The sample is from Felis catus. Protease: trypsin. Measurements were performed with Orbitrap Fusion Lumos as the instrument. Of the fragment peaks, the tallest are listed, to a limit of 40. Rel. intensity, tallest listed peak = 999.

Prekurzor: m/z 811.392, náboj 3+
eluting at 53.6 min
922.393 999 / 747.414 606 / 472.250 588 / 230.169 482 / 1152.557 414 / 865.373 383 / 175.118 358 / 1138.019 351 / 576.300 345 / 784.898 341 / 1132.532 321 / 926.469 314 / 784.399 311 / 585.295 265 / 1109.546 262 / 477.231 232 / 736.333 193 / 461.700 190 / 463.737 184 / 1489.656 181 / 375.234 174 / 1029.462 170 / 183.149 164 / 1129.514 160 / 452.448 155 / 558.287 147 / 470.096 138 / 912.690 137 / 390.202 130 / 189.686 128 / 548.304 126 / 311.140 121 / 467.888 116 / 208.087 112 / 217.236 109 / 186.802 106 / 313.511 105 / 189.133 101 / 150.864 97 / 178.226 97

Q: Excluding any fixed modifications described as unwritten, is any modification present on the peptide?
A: Yes, the peptide is modified: a TMT 6/10/11-plex tag on the N-terminus, carbamidomethylation on C1 and carbamidomethylation on C4.

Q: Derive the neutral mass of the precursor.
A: 2431.154 Da, calculated as (m/z − 1.00728) × 3.

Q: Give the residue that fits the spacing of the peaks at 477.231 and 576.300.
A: A difference of 99.069 is observed; it matches valine (V), residue mass 99.068.

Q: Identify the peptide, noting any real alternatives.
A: {"[TMT6plex]-C[Carbamidomethyl]SVC[Carbamidomethyl]EGPIMPEPGREETVR": "99%"}

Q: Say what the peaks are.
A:
- 175.118: y1
- 230.169: whole tag
- 375.234: y3
- 390.202: b1
- 463.737: y8-NH3 2+
- 472.250: y8 2+
- 477.231: b2
- 548.304: a3
- 558.287: b3-H2O
- 576.300: b3
- 585.295: y10 2+
- 736.333: b4
- 784.399: y14 2+
- 784.898: y14 2+ 13C
- 865.373: b5
- 922.393: b6
- 926.469: y8-NH3
- 1029.462: b16 2+
- 1129.514: b18 2+
- 1132.532: b8
- 1152.557: y10-NH3
- 1489.656: b11

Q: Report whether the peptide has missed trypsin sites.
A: 1, on the C-terminal side of R14.

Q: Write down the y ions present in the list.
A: y1, y3, y8, y10 and y14.